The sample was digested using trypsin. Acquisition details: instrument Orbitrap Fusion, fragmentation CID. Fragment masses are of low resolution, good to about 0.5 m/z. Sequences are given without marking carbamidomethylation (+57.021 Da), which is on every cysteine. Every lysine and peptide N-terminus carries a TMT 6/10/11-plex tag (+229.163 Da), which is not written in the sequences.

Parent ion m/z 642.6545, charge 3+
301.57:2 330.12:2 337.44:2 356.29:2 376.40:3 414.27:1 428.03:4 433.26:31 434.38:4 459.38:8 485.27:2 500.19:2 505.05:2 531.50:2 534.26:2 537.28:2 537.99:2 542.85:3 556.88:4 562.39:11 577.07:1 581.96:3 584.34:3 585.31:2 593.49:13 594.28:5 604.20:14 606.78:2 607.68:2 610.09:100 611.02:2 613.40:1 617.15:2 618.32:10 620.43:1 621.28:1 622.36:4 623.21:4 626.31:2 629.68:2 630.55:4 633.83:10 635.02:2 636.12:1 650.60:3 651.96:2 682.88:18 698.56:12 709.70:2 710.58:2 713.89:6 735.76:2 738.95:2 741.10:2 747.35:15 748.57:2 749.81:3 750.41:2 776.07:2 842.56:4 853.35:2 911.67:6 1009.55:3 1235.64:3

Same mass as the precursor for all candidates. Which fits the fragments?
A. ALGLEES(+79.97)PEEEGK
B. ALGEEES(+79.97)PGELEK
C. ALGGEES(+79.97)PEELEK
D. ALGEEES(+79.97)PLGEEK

Choice A (ALGLEES(+79.97)PEEEGK). Count of matched b and y ions: 13 for A, 6 for B, 7 for C and 5 for D.

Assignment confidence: 0.99
Peaks accounted for:
376.40,y1
433.26,y2
562.39,y3
459.38,y6²⁺
542.85,y7²⁺
584.34,b4
842.56,b6
1009.55,b7
1235.64,b9
618.32,b9²⁺
682.88,b10²⁺
747.35,b11²⁺
776.07,b12²⁺
911.67,b7-H3PO4
505.05,b8-H3PO4²⁺
633.83,b10-H3PO4²⁺
698.56,b11-H3PO4²⁺
610.09,parent-H3PO4³⁺
434.38,y2 isotope